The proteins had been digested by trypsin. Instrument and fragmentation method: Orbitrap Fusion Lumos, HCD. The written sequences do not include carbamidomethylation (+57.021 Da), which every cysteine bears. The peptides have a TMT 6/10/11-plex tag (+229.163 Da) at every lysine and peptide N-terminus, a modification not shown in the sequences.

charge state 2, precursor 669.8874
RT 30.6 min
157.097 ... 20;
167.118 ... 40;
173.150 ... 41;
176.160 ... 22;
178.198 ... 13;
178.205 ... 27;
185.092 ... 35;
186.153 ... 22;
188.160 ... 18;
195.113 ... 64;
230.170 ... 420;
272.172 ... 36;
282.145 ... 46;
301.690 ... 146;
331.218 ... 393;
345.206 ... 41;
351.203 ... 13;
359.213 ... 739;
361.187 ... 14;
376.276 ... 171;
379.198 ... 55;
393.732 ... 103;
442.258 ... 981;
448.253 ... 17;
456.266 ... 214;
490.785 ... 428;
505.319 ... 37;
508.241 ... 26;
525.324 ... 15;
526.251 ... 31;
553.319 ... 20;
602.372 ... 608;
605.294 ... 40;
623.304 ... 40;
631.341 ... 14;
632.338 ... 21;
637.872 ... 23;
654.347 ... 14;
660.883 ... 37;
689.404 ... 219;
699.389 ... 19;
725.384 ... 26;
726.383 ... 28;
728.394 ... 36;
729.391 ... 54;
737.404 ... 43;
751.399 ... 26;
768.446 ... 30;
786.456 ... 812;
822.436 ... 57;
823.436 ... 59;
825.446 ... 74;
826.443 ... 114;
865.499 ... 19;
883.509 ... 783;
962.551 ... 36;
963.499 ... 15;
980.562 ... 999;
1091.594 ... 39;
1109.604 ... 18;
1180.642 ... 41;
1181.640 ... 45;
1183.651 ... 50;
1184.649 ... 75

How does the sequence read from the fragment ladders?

The precursor at m/z 669.8874, charge 2+, has a neutral mass of 1337.760 Da.

y ladder, read from the C-terminal end, beginning with water plus a proton (19.018):
y1 376.276: +357.258 = K(+229.16)
y2 505.319: +129.043 = E
y3 602.372: +97.053 = P
y4 689.404: +87.032 = S
y5 786.456: +97.052 = P
y6 883.509: +97.053 = P
y7 980.562: +97.053 = P
Remainder from the last y ion to MH+: 358.21 = E with the terminal +229.16

Here is the b series, read from the N-terminus and starting from a proton (1.007):
b1 359.213: +358.206 = E with the terminal +229.16
b2 456.266: +97.053 = P
b3 553.319: +97.053 = P
b5 737.404: +184.085 = a gap (could be P + S, in either order)
b7 963.499: +226.095 = a gap (could be E + P, in either order)
Remaining mass between the last b ion and MH+ - H2O: 357.26 = K(+229.16)

The sequence assigned to this spectrum is EPPPSPEK, and its computed mass is 1337.760 Da.

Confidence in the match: secure
Peak assignments: 157.097 internal-PS-CO; 167.118 internal-PP-CO; 185.092 internal-PS; 195.113 internal-PP; 230.170 intact tag; 282.145 internal-PPS; 331.218 a1; 345.206 y4^2; 359.213 b1; 376.276 y1; 379.198 internal-PPPS; 393.732 y5^2; 442.258 y6^2; 456.266 b2; 490.785 y7^2; 505.319 y2; 508.241 internal-PPSPE; 525.324 a3; 553.319 b3; 602.372 y3; 605.294 internal-PPPSPE; 660.883 parent-H2O^2; 689.404 y4; 737.404 b5; 768.446 y5-H2O; 786.456 y5; 865.499 y6-H2O; 883.509 y6; 962.551 y7-H2O; 963.499 b7; 980.562 y7